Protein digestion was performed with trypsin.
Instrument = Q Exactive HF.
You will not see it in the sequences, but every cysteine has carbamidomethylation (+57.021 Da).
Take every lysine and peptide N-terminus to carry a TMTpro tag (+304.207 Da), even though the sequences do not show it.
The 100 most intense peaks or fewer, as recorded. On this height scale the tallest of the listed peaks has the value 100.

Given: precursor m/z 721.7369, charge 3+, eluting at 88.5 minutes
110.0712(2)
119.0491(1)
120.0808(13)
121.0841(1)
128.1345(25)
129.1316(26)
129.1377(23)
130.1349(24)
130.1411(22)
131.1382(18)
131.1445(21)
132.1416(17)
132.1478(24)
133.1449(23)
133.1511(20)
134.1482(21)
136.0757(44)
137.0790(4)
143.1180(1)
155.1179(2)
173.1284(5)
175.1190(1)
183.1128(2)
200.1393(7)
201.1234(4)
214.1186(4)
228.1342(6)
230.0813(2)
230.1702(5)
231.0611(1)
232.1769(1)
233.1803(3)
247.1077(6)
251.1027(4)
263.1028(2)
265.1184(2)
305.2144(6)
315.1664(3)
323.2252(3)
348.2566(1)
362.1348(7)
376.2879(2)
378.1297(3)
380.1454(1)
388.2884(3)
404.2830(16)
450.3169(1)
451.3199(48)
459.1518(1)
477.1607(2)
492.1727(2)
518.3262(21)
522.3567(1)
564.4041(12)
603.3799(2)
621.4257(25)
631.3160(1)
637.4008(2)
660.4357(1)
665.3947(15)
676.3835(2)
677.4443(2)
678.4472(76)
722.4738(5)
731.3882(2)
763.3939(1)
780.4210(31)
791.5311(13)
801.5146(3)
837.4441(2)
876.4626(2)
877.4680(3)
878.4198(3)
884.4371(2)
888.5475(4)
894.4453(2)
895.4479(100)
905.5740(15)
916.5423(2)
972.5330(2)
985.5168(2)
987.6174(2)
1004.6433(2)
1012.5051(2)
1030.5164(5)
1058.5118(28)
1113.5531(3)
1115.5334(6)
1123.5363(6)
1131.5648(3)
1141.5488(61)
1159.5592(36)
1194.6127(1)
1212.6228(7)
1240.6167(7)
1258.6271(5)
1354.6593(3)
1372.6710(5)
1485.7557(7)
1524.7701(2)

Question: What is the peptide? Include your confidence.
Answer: VNFDDYTVNLGGLK
Match confidence: 99%
Other candidates: n/a

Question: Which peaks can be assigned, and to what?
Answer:
imm(F) 120.0808
imm(F) M+1 121.0841
reporter ion 128.1345
reporter ion 129.1316
reporter ion 129.1377
reporter ion 130.1349
reporter ion 130.1411
reporter ion 131.1382
reporter ion 131.1445
reporter ion 132.1416
reporter ion 132.1478
reporter ion 133.1449
reporter ion 133.1511
reporter ion 134.1482
imm(Y) 136.0757
imm(Y) M+1 137.0790
int(TV-CO) 173.1284
int(TV-H2O) 183.1128
int(NL-CO) 200.1393
int(TV) 201.1234
int(VN) 214.1186
int(NL) 228.1342
int(DD) 231.0611
int(YT-H2O) 247.1077
int(FD) 263.1028
int(YT) 265.1184
cleaved tag 305.2144
int(TVN) 315.1664
int(DYT-H2O) 362.1348
a1 376.2879
int(FDD) 378.1297
int(DYT) 380.1454
b1 404.2830
y1 451.3199
int(NFDD) 492.1727
b2 518.3262
y2 564.4041
y3 621.4257
a3 637.4008
y4-H2O 660.4357
b3 665.3947
y4 678.4472
b4-NH3 763.3939
b4 780.4210
y5 791.5311
b5-NH3 878.4198
y6-NH3 888.5475
b5 895.4479
y6 905.5740
y7-NH3 987.6174
y7 1004.6433
a6 1030.5164
b6 1058.5118
a7 1131.5648
b7-H2O 1141.5488
b7 1159.5592
b8-H2O 1240.6167
b8 1258.6271
b9-H2O 1354.6593
b9 1372.6710
b10 1485.7557
b11-H2O 1524.7701

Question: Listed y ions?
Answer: y1, y2, y3, y4, y5, y6 and y7.

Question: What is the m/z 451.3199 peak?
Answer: The signal at m/z 451.3199 is annotated y1: the last residue (K), charge 1+.

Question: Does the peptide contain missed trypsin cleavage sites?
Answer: Missed sites: 0.

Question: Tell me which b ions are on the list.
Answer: b1, b2, b3, b4, b5, b6, b7, b8, b9 and b10.